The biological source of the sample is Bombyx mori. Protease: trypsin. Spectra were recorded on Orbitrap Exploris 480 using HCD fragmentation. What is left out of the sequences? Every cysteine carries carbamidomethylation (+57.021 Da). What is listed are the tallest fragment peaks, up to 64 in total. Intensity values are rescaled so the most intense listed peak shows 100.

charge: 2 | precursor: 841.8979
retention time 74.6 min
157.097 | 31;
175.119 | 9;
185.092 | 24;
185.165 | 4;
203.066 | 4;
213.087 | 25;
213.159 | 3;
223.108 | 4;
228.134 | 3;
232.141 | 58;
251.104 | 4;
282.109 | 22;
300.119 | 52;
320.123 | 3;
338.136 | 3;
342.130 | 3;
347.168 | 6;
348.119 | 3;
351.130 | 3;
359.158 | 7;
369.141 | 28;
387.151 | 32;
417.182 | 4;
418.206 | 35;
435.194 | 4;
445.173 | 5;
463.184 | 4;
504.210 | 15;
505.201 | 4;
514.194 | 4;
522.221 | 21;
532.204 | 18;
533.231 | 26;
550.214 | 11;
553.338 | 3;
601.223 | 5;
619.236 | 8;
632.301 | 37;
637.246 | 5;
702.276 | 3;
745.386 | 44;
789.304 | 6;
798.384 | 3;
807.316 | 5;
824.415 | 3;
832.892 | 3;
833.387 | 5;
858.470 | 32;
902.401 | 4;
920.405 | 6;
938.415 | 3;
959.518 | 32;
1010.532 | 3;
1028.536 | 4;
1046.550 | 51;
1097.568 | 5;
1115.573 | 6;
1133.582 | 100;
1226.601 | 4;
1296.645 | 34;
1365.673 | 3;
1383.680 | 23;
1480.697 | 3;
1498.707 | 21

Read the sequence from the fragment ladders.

From precursor m/z 841.8979 and charge 2+, the neutral mass comes to 1681.781 Da.

Reading from the C-terminal end, the y series starts at water plus a proton (19.018):
y1 175.119: +156.101 = R
y2 232.141: +57.022 = G
y3 347.168: +115.027 = D
y4 418.206: +71.038 = A
y5 533.231: +115.025 = D
y6 632.301: +99.070 = V
y7 745.386: +113.085 = L/I
y8 858.470: +113.084 = L/I
y9 959.518: +101.048 = T
y10 1046.550: +87.032 = S
y11 1133.582: +87.032 = S
y12 1296.645: +163.063 = Y
y13 1383.680: +87.035 = S
y14 1498.707: +115.027 = D
Difference between MH+ and the last y ion: 184.08 = a gap consistent with P + S

b series, N-terminal residue first, counted from a proton (1.007):
b2 185.092: +184.085 = a gap consistent with P + S
b3 300.119: +115.027 = D
b4 387.151: +87.032 = S
b5 550.214: +163.063 = Y
b6 637.246: +87.032 = S
b 938.415: +301.169 = a gap that this step does not resolve

Together the steps give <184.085>DSYSSTLLVDADGR, with each open stretch written as its mass. L stands for leucine or isoleucine, which have the same mass.

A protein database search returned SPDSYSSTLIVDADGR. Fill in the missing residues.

184.085 = SP (calculated 184.085)
The peptide's calculated mass is 1681.780 Da.

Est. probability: 99%
Peak labels: 175.12 is y1, 232.14 is y2, 347.17 is y3, 418.21 is y4, 533.23 is y5, 632.30 is y6, 745.39 is y7, 858.47 is y8, 959.52 is y9, 1046.55 is y10, 1133.58 is y11, 1296.65 is y12, 1383.68 is y13, 1498.71 is y14, 798.38 is y15²⁺, 185.09 is b2, 300.12 is b3, 387.15 is b4, 550.21 is b5, 637.25 is b6, 938.42 is b9, 1028.54 is y10-H2O, 1115.57 is y11-H2O, 1365.67 is y13-H2O, 1480.70 is y14-H2O, 282.11 is b3-H2O, 369.14 is b4-H2O, 532.20 is b5-H2O, 619.24 is b6-H2O, 807.32 is b8-H2O, 920.41 is b9-H2O, 157.10 is a2, 359.16 is a4, 522.22 is a5, 832.89 is parent-H2O²⁺, 833.39 is parent-NH3²⁺, 185.17 is internal IV-CO, 203.07 is internal DS, 213.09 is internal PD, 213.16 is internal IV, 223.11 is internal SY-CO, 251.10 is internal SY, 320.12 is internal SYS-H2O, 338.14 is internal SYS, 463.18 is internal PDSY